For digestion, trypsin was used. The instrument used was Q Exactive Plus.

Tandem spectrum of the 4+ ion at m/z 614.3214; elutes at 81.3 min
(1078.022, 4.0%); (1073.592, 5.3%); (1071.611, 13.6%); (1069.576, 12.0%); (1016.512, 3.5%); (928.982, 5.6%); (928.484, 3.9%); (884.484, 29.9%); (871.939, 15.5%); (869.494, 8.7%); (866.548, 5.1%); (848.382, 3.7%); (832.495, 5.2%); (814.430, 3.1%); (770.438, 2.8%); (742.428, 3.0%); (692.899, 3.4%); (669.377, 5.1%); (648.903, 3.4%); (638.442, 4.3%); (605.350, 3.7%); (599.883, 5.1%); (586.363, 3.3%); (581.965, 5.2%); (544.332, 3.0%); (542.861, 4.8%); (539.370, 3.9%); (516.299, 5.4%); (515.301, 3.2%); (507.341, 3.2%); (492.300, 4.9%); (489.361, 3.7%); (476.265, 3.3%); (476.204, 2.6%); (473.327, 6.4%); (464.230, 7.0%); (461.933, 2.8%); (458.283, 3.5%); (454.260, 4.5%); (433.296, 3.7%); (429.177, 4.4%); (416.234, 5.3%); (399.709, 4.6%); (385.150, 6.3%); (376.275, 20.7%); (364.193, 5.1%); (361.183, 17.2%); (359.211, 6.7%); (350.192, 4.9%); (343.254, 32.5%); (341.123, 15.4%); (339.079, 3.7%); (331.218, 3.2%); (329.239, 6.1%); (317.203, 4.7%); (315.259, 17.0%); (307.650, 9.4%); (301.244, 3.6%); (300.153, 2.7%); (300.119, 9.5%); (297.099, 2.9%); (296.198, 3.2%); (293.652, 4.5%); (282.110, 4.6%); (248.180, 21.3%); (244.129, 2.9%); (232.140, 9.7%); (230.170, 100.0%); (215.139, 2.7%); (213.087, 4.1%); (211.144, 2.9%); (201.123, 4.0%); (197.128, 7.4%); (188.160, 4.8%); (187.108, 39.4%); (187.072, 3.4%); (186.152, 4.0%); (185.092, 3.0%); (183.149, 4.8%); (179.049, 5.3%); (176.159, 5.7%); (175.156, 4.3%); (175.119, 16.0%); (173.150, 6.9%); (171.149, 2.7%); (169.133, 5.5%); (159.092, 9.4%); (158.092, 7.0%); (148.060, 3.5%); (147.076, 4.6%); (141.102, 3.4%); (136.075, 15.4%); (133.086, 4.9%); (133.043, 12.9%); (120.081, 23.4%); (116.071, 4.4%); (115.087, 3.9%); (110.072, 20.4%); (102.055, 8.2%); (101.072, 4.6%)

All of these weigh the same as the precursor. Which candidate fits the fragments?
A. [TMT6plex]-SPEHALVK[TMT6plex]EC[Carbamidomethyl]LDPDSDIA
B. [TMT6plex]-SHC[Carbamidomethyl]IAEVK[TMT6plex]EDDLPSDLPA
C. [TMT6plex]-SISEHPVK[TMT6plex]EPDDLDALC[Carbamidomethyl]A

The answer is B.

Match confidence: high
Fragment ions:
187.108	y2
317.203	b1
454.260	b2
307.650	b3^2
364.193	b4^2
399.709	b5^2
464.230	b6^2
461.933	b8^3
814.430	b10^2
871.939	b11^2
928.484	b12^2
102.055	immonium E
110.072	immonium H
133.043	immonium C(cam)
230.170	whole tag
928.982	b12^2 13C